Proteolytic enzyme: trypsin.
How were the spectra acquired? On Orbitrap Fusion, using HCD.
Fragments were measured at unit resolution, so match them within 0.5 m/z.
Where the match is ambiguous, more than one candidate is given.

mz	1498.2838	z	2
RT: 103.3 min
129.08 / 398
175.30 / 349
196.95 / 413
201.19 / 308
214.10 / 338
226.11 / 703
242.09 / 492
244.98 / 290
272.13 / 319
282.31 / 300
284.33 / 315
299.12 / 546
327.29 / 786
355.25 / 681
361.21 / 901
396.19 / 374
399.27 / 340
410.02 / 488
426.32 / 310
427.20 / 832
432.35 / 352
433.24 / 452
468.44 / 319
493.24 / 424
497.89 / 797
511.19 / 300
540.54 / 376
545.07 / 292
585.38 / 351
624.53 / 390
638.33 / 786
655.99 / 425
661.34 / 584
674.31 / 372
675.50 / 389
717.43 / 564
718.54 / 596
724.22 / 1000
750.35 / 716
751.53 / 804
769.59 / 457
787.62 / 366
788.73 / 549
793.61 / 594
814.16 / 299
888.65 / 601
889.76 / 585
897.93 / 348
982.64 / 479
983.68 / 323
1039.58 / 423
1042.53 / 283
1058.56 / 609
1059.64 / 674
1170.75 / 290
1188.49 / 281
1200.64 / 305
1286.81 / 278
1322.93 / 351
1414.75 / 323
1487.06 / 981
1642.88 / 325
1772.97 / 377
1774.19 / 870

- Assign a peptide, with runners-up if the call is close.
  AGLLANDIITQIDEDQVQGLTLNQAVDK (firm)

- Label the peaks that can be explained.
  * 361.21 = y3
* 432.35 = y4
* 674.31 = y6
* 787.62 = y7
* 888.65 = y8
* 1058.56 = y10
* 1772.97 = y16
* 129.08 = b2
* 242.09 = b3
* 355.25 = b4
* 426.32 = b5
* 540.54 = b6
* 982.64 = b10
* 244.98 = y2-NH3
* 638.33 = b7-NH3
* 750.35 = b8-H2O
* 214.10 = a3
* 983.68 = b10 isotope

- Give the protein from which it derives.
  Peptidase S41 (BK022_26465, A0A1S1NZK6), residues 129 to 156.